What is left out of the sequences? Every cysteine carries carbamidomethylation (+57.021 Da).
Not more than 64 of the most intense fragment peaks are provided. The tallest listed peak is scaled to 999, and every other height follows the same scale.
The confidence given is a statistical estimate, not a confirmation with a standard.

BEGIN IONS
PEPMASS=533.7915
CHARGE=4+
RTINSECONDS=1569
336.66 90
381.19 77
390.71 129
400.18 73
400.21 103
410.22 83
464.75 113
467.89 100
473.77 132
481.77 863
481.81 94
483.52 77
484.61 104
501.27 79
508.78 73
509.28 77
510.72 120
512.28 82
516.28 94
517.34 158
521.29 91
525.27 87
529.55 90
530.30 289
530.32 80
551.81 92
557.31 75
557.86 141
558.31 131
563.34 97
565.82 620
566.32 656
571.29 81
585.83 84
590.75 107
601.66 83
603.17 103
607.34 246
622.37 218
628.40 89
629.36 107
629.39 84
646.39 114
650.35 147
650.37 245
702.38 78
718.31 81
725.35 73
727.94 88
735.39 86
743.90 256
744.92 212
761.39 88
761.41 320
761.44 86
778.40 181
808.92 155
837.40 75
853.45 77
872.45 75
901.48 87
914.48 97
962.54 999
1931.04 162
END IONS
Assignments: b(8)^2 (481.77), y(4) (517.34), b(9)-H2O^2 (521.29), internal-PALQD (525.27), precursor-NH3^4 (529.55), b(9)^2 (530.30), b(10)-NH3^2 (557.31), b(5) (563.34), b(10)^2 (565.82), b(10)^2 M+1 (566.32), y(10)^2 (585.83), y(15)^3 (607.34), b(11)^2 (622.37), y(5)-NH3 (629.36), y(5) (646.39), b(13)-NH3^2 (735.39), b(13)^2 (743.90), y(6) (761.41), y(7)-NH3 (872.45), b(8) (962.54), y(16)-NH3 (1931.04)
Interpretation: ALQHLRENPALQDEIEKK - probable, 90%
Formula: C92H154N28O30; Theoretical neutral mass: 2131.1386 Da; Error: -0.8 ppm; Matched intensity: 56%; Bonds covered: 9 of 17; Order not fixed by the main ion series: A1-Q3, H4-L5, R6-N8, I15-K18

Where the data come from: The sample was obtained from Arabidopsis thaliana. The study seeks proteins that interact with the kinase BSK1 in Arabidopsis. Sample details: material: seedlings; time: 10 days; extract: anti-GFP immunoprecipitation. Digestion: trypsin. Recorded with CID fragmentation (instrument: timsTOF Pro).